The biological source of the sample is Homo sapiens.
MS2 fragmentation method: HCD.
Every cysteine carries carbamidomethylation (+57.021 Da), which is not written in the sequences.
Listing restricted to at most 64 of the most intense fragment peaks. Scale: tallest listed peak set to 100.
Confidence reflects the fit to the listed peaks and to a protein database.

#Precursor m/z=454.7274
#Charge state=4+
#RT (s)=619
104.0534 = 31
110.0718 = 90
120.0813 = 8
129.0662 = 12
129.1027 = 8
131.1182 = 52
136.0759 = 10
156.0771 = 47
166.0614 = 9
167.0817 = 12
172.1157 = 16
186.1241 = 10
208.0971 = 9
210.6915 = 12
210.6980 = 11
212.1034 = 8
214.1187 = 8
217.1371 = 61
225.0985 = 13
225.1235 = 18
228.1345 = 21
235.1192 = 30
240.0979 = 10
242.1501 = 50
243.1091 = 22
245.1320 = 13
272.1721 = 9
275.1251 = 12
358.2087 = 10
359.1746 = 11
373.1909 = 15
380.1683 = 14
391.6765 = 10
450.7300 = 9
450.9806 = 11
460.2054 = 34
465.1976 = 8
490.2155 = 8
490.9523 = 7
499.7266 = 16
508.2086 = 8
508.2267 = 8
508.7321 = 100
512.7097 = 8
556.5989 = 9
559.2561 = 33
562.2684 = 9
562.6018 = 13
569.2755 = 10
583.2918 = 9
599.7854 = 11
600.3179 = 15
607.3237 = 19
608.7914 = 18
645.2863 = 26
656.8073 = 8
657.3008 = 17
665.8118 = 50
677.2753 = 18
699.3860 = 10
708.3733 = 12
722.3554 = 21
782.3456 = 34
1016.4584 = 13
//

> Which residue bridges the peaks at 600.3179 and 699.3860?
Taking the difference yields 99.0681, in agreement with valine (V), residue mass 99.0684.

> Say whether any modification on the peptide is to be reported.
None to report.

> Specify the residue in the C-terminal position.
H (histidine).

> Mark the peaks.
y1 (156.0771) | y2 (243.1091) | y3 (380.1683) | y4 (508.2267) | y5 (645.2863) | y6 (782.3456) | y6(2+) (391.6765) | y7(2+) (460.2054) | y8 (1016.4584) | y8(2+) (508.7321) | y9(2+) (559.2561) | y10(2+) (608.7914) | y11(2+) (665.8118) | y12(2+) (722.3554) | b2 (242.1501) | b3 (373.1909) | b5 (600.3179) | b6 (699.3860) | y2-18 (225.0985) | y4-18 (490.2155) | y8-18(2+) (499.7266) | y10-18(2+) (599.7854) | y11-18(2+) (656.8073) | y11-17(2+) (657.3008) | b2-17 (225.1235) | b5-17 (583.2918) | int NV-28 (186.1241) | int NV (214.1187) | int ML-28 (217.1371) | int LN (228.1345) | int PH (235.1192) | int ML (245.1320) | int HH (275.1251) | int MLN (359.1746) | imm. M (104.0534) | imm. H (110.0718)

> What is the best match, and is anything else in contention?
LQMLNVTPHHHQHSH
Confidence: high, 99%